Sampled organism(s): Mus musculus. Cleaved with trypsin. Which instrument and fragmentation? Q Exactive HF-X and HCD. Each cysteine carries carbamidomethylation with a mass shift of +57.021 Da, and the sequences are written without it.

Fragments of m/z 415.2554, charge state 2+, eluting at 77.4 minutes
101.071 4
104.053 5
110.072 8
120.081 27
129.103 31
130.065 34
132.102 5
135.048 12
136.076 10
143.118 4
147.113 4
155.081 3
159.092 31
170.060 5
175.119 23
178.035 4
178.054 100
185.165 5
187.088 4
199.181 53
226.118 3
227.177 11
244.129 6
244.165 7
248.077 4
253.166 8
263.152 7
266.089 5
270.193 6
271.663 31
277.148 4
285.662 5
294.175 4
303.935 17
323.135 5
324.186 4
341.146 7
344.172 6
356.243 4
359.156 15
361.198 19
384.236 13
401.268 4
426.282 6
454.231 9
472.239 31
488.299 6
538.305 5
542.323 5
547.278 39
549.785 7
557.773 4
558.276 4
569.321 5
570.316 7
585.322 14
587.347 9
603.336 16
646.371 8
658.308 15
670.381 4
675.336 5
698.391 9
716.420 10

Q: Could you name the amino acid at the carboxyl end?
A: Residue: leucine or isoleucine (L/I).

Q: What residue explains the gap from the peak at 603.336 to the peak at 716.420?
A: The residue matching the gap of 113.084 is leucine or isoleucine (L/I), residue mass 113.084.

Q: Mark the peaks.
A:
ion	m/z
y1	132.10
a2	199.18
b2	227.18
b5	585.32
y5	603.34
y6	716.42

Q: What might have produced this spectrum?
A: ILDDKLI
Confidence in the match: 85%
Probable second peptide in the scan: LRNWQWWR [z=3] - y1 175.12, b2 270.19, y2 361.20, b3 384.24, y3 547.28, b4 570.32, y4 675.34